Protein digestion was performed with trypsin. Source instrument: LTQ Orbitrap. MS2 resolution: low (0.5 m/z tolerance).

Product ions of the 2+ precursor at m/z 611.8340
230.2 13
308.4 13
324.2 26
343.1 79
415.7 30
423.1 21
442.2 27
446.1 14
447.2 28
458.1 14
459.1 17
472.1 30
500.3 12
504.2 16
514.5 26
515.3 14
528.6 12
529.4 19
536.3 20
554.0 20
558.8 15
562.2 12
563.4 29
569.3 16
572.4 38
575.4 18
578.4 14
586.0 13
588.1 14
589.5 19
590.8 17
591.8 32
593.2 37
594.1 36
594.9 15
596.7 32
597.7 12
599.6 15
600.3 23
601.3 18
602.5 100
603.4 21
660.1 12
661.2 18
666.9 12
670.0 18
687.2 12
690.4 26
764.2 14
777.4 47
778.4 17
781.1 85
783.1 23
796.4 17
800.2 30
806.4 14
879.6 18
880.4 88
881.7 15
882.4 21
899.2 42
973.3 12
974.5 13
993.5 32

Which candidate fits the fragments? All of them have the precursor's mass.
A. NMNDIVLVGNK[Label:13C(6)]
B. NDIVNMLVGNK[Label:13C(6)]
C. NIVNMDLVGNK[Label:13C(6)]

B.

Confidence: high
Matched peaks:
324.2 → y3
343.1 → b3
423.1 → y4
442.2 → b4
536.3 → y5
602.5 → precursor-18^2
687.2 → b6
781.1 → y7
800.2 → b7
880.4 → y8
882.4 → b8-17
899.2 → b8
993.5 → y9